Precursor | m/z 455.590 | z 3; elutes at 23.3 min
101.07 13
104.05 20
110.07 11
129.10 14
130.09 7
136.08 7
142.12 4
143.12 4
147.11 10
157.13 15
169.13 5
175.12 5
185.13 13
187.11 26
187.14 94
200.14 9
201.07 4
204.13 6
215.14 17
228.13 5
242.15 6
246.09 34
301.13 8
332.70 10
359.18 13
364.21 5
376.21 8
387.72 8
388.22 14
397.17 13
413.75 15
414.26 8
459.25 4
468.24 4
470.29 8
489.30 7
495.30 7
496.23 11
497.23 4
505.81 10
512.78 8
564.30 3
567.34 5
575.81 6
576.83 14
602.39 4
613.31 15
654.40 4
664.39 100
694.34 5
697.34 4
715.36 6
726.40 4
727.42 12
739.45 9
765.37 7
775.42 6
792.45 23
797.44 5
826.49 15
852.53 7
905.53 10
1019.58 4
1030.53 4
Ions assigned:
ion	m/z
y1	175.12
y5	567.34
y6	664.39
y6(2+)	332.70
y7	792.45
y8	905.53
y9	1019.58
y10(2+)	575.81
b2	215.14
y7-NH3	775.42
y7-NH3(2+)	388.22
a2	187.14
int. LA-CO	157.13
int. LA	185.13
int. NI-CO	200.14
int. NI	228.13
int. IQ	242.15
int. MN	246.09
int. IMN	359.18
imm Q	101.07
imm M	104.05
imm H	110.07
Top hit: TIMNIQPAHLAR, confident, 99%
Modified residues: none; Molecular formula: C59H101N19O16S; Backbone bonds with an ion: 7 of 11; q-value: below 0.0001; Source protein: ATP:guanido phosphotransferase (Amuc_0058, B2ULB5); Residues: 313-324; Order not shown by the fragments: T1-I2, A8-A11
Apparently also in the isolation window: MQHVPTIAIVGRPNVGK (4+, m/z 455.01): y1 147.11, y2 204.13, b3 397.17, b4 496.23, b6 694.34, y7 727.42, y8 826.49

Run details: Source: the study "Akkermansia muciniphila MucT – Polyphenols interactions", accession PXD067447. Taxon: Akkermansia muciniphila ATCC BAA-835. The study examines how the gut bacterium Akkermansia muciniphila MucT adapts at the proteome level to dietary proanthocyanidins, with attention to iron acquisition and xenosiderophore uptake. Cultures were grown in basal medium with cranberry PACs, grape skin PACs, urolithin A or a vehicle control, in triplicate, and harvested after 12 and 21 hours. Sample conditions: strain: MucT (ATCC BAA-835); material: cells; medium: basal medium; treatment: vehicle control; time: 21 h. enzyme=trypsin. Data were collected with HCD fragmentation on Orbitrap Exploris 480.